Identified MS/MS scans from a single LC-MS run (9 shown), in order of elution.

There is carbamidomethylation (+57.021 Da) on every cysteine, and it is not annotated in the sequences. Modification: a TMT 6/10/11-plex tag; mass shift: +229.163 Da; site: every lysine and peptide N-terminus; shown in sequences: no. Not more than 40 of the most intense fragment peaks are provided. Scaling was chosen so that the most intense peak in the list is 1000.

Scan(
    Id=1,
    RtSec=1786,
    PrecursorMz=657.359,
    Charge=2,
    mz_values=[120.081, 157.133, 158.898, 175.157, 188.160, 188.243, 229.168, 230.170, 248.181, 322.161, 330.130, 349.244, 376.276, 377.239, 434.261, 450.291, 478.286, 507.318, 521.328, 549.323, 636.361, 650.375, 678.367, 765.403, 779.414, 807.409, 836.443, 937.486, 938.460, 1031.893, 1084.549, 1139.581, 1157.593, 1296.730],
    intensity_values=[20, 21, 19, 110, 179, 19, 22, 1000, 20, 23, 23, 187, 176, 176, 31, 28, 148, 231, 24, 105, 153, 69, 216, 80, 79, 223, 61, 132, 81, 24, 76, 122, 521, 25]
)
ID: FTAEEMK
Confidence: 99%
Elemental formula: C53[13C]8H98N10[15N]2O17S
Share of listed intensity explained: 71%
Bonds covered: 6 of 6
Order not shown by the fragments: none
Labelled peaks:
120.081 imm. F
230.170 intact tag
330.130 internal AEE
349.244 a1
376.276 y1
377.239 b1
450.291 a2
478.286 b2
507.318 y2
521.328 a3
549.323 b3
636.361 y3
650.375 a4
678.367 b4
765.403 y4
779.414 a5
807.409 b5
836.443 y5
937.486 y6

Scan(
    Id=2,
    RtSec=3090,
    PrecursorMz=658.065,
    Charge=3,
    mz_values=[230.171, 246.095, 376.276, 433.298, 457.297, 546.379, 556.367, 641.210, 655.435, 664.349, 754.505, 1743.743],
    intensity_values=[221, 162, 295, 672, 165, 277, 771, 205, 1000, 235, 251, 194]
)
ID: AVGVVVATGVNTEIGK
Confidence: 90%
Elemental formula: C82[13C]8H156N20[15N]2O26
Share of listed intensity explained: 82%
Bonds covered: 7 of 15
Order not shown by the fragments: A1-G3, A7-E13
Labelled peaks:
230.171 intact tag
376.276 y1
433.298 y2
457.297 b3
546.379 y3
556.367 b4
655.435 b5
754.505 b6

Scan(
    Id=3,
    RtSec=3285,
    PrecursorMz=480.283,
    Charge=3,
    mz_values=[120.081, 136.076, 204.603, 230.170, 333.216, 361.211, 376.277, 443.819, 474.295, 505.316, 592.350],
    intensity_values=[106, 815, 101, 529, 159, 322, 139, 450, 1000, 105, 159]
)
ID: MLPIYSEK
Confidence: 99%
Elemental formula: C61[13C]8H113N11[15N]2O17S
Share of listed intensity explained: 83%
Bonds covered: 5 of 7
Order not shown by the fragments: P3-Y5
Labelled peaks:
136.076 imm. Y
230.170 intact tag
333.216 a1
361.211 b1
376.277 y1
474.295 b2
505.316 y2
592.350 y3

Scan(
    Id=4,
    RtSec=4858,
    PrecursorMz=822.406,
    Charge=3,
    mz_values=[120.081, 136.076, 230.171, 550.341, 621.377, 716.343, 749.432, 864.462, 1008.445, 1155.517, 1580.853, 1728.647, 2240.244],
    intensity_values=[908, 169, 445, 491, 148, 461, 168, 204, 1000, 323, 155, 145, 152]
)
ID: NNEEYEFFISVDQASSK
Confidence: 90%
Elemental formula: C104[13C]8H167N23[15N]2O37
Share of listed intensity explained: 91%
Bonds covered: 7 of 16
Order not shown by the fragments: N1-E4, Y5-E6, F8-V11, S15-K17
Labelled peaks:
120.081 imm. F
136.076 imm. Y
230.171 intact tag
550.341 y3
621.377 y4
716.343 b4
749.432 y5
864.462 y6
1008.445 b6
1155.517 b7

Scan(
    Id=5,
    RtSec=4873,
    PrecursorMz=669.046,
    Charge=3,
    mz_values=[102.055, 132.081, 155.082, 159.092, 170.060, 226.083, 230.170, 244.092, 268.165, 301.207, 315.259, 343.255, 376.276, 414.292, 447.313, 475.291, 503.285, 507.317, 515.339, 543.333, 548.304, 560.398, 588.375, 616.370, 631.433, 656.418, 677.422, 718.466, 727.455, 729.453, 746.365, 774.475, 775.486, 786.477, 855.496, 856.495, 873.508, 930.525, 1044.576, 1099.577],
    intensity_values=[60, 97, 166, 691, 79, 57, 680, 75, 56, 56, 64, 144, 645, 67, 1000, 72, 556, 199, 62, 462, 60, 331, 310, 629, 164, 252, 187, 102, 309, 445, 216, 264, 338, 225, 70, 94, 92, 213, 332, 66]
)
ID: ICIIGSGNWGSAIAK
Confidence: 99%
Elemental formula: C84[13C]8H151N21[15N]2O24S
Share of listed intensity explained: 71%
Bonds covered: 14 of 14
Order not shown by the fragments: none
Labelled peaks:
159.092 imm. W
230.170 intact tag
315.259 a1
343.255 b1
376.276 y1
447.313 y2
475.291 a2
503.285 b2
560.398 y3
588.375 a3
616.370 b3
631.433 y4
718.466 y5
729.453 b4
775.486 y6
786.477 b5
855.496 b6-18
873.508 b6
930.525 b7
1044.576 b8

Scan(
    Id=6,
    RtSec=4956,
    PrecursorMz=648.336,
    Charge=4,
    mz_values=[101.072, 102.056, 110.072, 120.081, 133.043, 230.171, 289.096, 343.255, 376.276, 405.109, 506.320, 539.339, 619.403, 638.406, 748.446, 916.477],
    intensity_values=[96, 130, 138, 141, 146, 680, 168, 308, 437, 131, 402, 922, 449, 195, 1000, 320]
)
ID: LYLELTCEDAVCQQVYK
Confidence: 90%
Elemental formula: C109[13C]8H186N24[15N]2O35S2
Share of listed intensity explained: 89%
Bonds covered: 7 of 16
Order not shown by the fragments: L5-Q14
Labelled peaks:
101.072 imm. Q
102.056 imm. E
133.043 imm. C(cam)
230.171 intact tag
289.096 internal CQ
343.255 b1
376.276 y1
405.109 internal CED
506.320 b2
539.339 y2
619.403 b3
638.406 y3
748.446 b4

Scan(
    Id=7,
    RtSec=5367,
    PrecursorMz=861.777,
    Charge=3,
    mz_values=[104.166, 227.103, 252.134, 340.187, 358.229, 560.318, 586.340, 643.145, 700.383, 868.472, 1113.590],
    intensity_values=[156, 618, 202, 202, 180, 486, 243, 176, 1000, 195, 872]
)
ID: QLDGGPATIDCLPEIVDTVQGR
Confidence: 90%
Elemental formula: C107[13C]4H184N29[15N]O38S
Share of listed intensity explained: 88%
Bonds covered: 6 of 21
Order not shown by the fragments: L2-D3, P6-A7, T8-L12, P13-D17, T18-R22
Labelled peaks:
227.103 internal PE
340.187 internal LPE
358.229 b1
560.318 y5
586.340 b3
700.383 b5
868.472 b7
1113.590 y10

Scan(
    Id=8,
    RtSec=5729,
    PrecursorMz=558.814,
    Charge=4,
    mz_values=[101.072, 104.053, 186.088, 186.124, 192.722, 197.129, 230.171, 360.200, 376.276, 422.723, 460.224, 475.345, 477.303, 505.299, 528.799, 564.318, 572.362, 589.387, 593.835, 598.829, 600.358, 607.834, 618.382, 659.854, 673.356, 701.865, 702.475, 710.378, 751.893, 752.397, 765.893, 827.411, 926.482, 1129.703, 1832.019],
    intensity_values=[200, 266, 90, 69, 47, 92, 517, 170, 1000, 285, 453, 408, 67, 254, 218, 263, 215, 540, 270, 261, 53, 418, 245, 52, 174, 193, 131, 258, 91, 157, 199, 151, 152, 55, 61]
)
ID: DDLRDVLASMGQLNVK
Confidence: 99%
Elemental formula: C90[13C]8H168N24[15N]2O30S
Share of listed intensity explained: 76%
Bonds covered: 11 of 15
Order not shown by the fragments: D1-D2, L3-D5, V6-L7
Labelled peaks:
101.072 imm. Q
104.053 imm. M
186.088 internal GQ
230.171 intact tag
376.276 y1
422.723 b5^2
460.224 b2
475.345 y2
528.799 b7^2
564.318 b8^2
572.362 y3-17
589.387 y3
598.829 b9-18^2
607.834 b9^2
673.356 b10^2
701.865 b11^2
702.475 y4
765.893 b12^2
827.411 b5-17
926.482 b6-17

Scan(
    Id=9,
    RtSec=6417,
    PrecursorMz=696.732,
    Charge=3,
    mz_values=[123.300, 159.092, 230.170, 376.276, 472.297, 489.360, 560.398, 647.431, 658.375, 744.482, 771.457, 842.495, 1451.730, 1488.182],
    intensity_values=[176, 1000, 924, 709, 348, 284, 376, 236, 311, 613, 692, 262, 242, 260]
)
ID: LEWIAGGTWTPSALK
Confidence: 99%
Elemental formula: C93[13C]8H156N20[15N]2O25
Share of listed intensity explained: 89%
Bonds covered: 9 of 14
Order not shown by the fragments: L1-E2, G6-T10
Labelled peaks:
159.092 imm. W
230.170 intact tag
376.276 y1
472.297 b2
489.360 y2
560.398 y3
647.431 y4
658.375 b3
744.482 y5
771.457 b4
842.495 b5

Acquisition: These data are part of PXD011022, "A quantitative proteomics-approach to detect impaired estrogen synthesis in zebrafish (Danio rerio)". The sample originates from Danio rerio. Tissue homogenized in urea/thiourea/CHAPS/TEAB; TCEP reduction, iodoacetamide alkylation, overnight trypsin digestion; TMT-6plex labelling and pooling; nanoLC gradient 5–95% acetonitrile, data-dependent acquisition on Q Exactive. Experimental condition: material: liver; time: 21 days exposure. The peptides result from digestion with trypsin. Acquisition was done on Q Exactive.